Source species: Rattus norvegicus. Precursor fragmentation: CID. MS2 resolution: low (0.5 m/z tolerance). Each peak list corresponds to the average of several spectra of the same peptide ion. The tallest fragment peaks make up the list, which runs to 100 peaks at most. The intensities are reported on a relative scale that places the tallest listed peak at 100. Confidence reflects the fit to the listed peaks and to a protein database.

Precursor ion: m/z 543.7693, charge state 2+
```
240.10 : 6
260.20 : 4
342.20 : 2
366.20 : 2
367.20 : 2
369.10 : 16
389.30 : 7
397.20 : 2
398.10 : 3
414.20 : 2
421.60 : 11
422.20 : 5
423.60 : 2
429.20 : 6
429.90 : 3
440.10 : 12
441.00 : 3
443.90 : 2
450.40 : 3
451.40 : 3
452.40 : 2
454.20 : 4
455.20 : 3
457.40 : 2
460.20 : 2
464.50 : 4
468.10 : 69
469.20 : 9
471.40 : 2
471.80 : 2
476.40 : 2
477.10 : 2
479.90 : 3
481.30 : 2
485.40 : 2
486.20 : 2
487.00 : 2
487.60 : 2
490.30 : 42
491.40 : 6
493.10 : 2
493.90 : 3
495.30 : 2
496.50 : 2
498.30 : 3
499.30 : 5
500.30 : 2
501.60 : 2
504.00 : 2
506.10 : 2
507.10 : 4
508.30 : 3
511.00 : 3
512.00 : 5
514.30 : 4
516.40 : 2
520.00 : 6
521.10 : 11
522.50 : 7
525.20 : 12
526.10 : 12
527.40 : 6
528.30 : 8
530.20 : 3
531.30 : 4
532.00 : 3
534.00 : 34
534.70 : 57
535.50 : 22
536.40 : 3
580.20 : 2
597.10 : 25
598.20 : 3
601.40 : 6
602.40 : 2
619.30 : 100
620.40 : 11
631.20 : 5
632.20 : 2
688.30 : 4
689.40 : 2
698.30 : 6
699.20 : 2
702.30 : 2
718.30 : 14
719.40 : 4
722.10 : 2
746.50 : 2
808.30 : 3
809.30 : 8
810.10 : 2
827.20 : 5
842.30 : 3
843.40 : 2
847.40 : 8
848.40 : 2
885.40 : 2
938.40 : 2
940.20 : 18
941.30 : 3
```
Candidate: Q(-17.03)QEVETELK
How sure: almost certain
Mods: cyclisation to pyroglutamate on Q1
Elemental formula: C46H75N11O19
Order not fixed by the main ion series: Q1-Q2
Annotation:
y(2)	260.20
y(3)	389.30
y(4)	490.30
y(5)	619.30
y(6)	718.30
y(7)	847.40
b(2)	240.10
b(3)	369.10
b(4)	468.10
b(5)	597.10
b(6)	698.30
b(7)	827.20
b(8)	940.20
b(5)-NH3	580.20
b(7)-H2O	809.30
a(4)	440.10
parent-H2O++	534.70
b(4) iso1	469.20
y(4) iso1	491.40
b(5) iso1	598.20
y(5) iso1	620.40
b(6) iso1	699.20
y(6) iso1	719.40
y(7) iso1	848.40
b(8) iso1	941.30